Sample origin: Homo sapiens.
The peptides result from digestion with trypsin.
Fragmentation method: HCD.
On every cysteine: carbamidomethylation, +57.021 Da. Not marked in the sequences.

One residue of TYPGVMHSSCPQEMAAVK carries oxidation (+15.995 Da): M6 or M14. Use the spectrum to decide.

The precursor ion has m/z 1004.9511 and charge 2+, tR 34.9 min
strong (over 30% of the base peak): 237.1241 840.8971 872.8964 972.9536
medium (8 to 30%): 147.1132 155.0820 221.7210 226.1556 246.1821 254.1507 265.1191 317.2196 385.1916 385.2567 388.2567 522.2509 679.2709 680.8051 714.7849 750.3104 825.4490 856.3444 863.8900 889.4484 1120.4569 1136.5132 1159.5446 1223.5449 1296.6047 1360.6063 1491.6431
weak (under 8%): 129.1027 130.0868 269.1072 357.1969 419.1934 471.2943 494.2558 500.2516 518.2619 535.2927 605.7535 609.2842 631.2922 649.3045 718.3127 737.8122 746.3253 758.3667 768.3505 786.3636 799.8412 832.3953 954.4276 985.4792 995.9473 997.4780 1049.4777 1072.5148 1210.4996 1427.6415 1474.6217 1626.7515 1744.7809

On the basis of y(8) at 889.4484, y(11) at 1223.5449 and y(12) at 1360.6063, the site that fits is M14, not M6. Result: site M14, TYPGVMHSSCPQEM[Oxidation]AAVK.

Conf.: 0.99
What each peak is:
- 147.1132: y(1)
- 246.1821: y(2)
- 317.2196: y(3)
- 388.2567: y(4)
- 535.2927: y(5)
- 889.4484: y(8)
- 1049.4777: y(9)
- 1136.5132: y(10)
- 1223.5449: y(11)
- 1360.6063: y(12)
- 680.8051: y(12)++
- 1491.6431: y(13)
- 746.3253: y(13)++
- 1744.7809: y(16)
- 872.8964: y(16)++
- 954.4276: y(17)++
- 265.1191: b(2)
- 419.1934: b(4)
- 518.2619: b(5)
- 649.3045: b(6)
- 786.3636: b(7)
- 1120.4569: b(10)
- 1474.6217: b(13)
- 737.8122: b(13)++
- 129.1027: y(1)-H2O
- 130.0868: y(1)-NH3
- 471.2943: y(5)-CH4SO
- 825.4490: y(8)-CH4SO
- 985.4792: y(9)-CH4SO
- 1072.5148: y(10)-CH4SO
- 1159.5446: y(11)-CH4SO
- 1296.6047: y(12)-CH4SO
- 1427.6415: y(13)-CH4SO
- 840.8971: y(16)-CH4SO++
- 863.8900: y(16)-H2O++
- 500.2516: b(5)-H2O
- 631.2922: b(6)-H2O
- 768.3505: b(7)-H2O
- 237.1241: a(2)
- 758.3667: a(7)
- 972.9536: p-CH4SO++
- 995.9473: p-H2O++
- 155.0820: internal PG
- 254.1507: internal PGV
- 269.1072: internal MH
- 385.1916: internal PGVM
- 522.2509: internal PGVMH
- 609.2842: internal PGVMHS